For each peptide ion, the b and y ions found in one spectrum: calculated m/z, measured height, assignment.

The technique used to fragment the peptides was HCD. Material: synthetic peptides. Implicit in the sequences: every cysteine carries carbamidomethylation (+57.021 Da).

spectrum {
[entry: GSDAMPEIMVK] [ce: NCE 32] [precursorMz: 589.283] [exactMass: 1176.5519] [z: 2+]
| idx | MZ | Height | annotation |
| :-: | :-: | :-: | :-: |
| 1 | 145.061 | 60 | b2 |
| 2 | 147.113 | 120 | y1 |
| 3 | 246.181 | 60 | y2 |
| 4 | 260.088 | 260 | b3 |
| 5 | 331.125 | 230 | b4 |
| 6 | 358.704 | 60 | y6²⁺ |
| 7 | 377.222 | 140 | y3 |
| 8 | 424.224 | 10 | y7²⁺ |
| 9 | 462.165 | 60 | b5 |
| 10 | 490.306 | 90 | y4 |
| 11 | 619.348 | 30 | y5 |
| 12 | 716.401 | 999 | y6 |
| 13 | 847.442 | 230 | y7 |
| 14 | 918.479 | 110 | y8 |
| 15 | 1033.506 | 70 | y9 |
}

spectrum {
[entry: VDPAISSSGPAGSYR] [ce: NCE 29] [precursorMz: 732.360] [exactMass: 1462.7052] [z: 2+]
| idx | MZ | Height | annotation |
| :-: | :-: | :-: | :-: |
| 1 | 175.119 | 30 | y1 |
| 2 | 215.103 | 60 | b2 |
| 3 | 312.155 | 90 | b3 |
| 4 | 338.182 | 30 | y2 |
| 5 | 383.193 | 320 | b4 |
| 6 | 425.214 | 20 | y3 |
| 7 | 482.236 | 50 | y4 |
| 8 | 496.277 | 210 | b5 |
| 9 | 541.267 | 30 | y11²⁺ |
| 10 | 553.273 | 10 | y5 |
| 11 | 583.309 | 60 | b6 |
| 12 | 625.312 | 999 | y13²⁺ |
| 13 | 650.326 | 140 | y6 |
| 14 | 670.341 | 20 | b7 |
| 15 | 682.826 | 20 | y14²⁺ |
| 16 | 707.347 | 220 | y7 |
| 17 | 757.373 | 10 | b8 |
| 18 | 794.379 | 180 | y8 |
| 19 | 881.411 | 250 | y9 |
| 20 | 968.443 | 799 | y10 |
| 21 | 1081.527 | 220 | y11 |
| 22 | 1152.564 | 70 | y12 |
| 23 | 1249.617 | 60 | y13 |
}

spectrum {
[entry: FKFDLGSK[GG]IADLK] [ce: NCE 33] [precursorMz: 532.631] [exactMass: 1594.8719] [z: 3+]
| idx | MZ | Height | annotation |
| :-: | :-: | :-: | :-: |
| 1 | 147.113 | 280 | y1 |
| 2 | 260.197 | 999 | y2 |
| 3 | 276.171 | 240 | b2 |
| 4 | 280.176 | 10 | y5²⁺ |
| 5 | 375.224 | 160 | y3 |
| 6 | 401.245 | 60 | y6²⁺ |
| 7 | 423.239 | 70 | b3 |
| 8 | 444.761 | 80 | y7²⁺ |
| 9 | 446.261 | 390 | y4 |
| 10 | 473.272 | 60 | y8²⁺ |
| 11 | 519.274 | 30 | b8²⁺ |
| 12 | 529.814 | 130 | y9²⁺ |
| 13 | 538.266 | 150 | b4 |
| 14 | 559.345 | 410 | y5 |
| 15 | 575.816 | 20 | b9²⁺ |
| 16 | 587.327 | 20 | y10²⁺ |
| 17 | 611.335 | 20 | b10²⁺ |
| 18 | 651.350 | 70 | b5 |
| 19 | 660.862 | 70 | y11²⁺ |
| 20 | 668.848 | 30 | b11²⁺ |
| 21 | 708.372 | 50 | b6 |
| 22 | 724.909 | 70 | y12²⁺ |
| 23 | 795.404 | 50 | b7 |
| 24 | 801.483 | 60 | y6 |
| 25 | 888.515 | 70 | y7 |
| 26 | 945.536 | 110 | y8 |
| 27 | 1037.542 | 30 | b8 |
| 28 | 1058.620 | 30 | y9 |
| 29 | 1173.647 | 20 | y10 |
}

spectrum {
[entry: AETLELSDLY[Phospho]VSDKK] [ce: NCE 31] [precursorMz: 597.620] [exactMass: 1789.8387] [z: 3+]
| idx | MZ | Height | annotation |
| :-: | :-: | :-: | :-: |
| 1 | 147.113 | 370 | y1 |
| 2 | 201.087 | 999 | b2 |
| 3 | 275.208 | 490 | y2 |
| 4 | 302.135 | 390 | b3 |
| 5 | 466.728 | 130 | y7²⁺ |
| 6 | 477.267 | 470 | y4 |
| 7 | 524.242 | 180 | y8²⁺ |
| 8 | 567.758 | 490 | y9²⁺ |
| 9 | 576.335 | 440 | y5 |
| 10 | 624.300 | 729 | y10²⁺ |
| 11 | 688.821 | 609 | y11²⁺ |
| 12 | 745.363 | 509 | y12²⁺ |
| 13 | 795.887 | 539 | y13²⁺ |
| 14 | 819.365 | 689 | y6 |
| 15 | 932.449 | 190 | y7 |
| 16 | 1047.476 | 490 | y8 |
| 17 | 1134.508 | 919 | y9 |
| 18 | 1247.592 | 430 | y10 |
| 19 | 1376.635 | 110 | y11 |
}

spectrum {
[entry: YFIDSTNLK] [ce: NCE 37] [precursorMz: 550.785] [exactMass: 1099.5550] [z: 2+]
| idx | MZ | Height | annotation |
| :-: | :-: | :-: | :-: |
| 1 | 147.113 | 210 | y1 |
| 2 | 260.197 | 330 | y2 |
| 3 | 311.139 | 649 | b2 |
| 4 | 374.240 | 470 | y3 |
| 5 | 475.287 | 260 | y4 |
| 6 | 562.320 | 789 | y5 |
| 7 | 677.346 | 999 | y6 |
| 8 | 790.430 | 989 | y7 |
| 9 | 937.499 | 230 | y8 |
}

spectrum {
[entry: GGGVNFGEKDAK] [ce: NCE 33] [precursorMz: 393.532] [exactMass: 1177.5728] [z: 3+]
| idx | MZ | Height | annotation |
| :-: | :-: | :-: | :-: |
| 1 | 115.050 | 619 | b2 |
| 2 | 147.113 | 559 | y1 |
| 3 | 172.072 | 90 | b3 |
| 4 | 218.150 | 999 | y2 |
| 5 | 271.140 | 150 | b4 |
| 6 | 333.177 | 450 | y3 |
| 7 | 397.706 | 250 | y7²⁺ |
| 8 | 423.709 | 70 | b9²⁺ |
| 9 | 454.727 | 569 | y8²⁺ |
| 10 | 461.272 | 220 | y4 |
| 11 | 532.772 | 90 | y10²⁺ |
| 12 | 590.314 | 110 | y5 |
| 13 | 647.336 | 869 | y6 |
| 14 | 794.404 | 460 | y7 |
| 15 | 908.447 | 260 | y8 |
}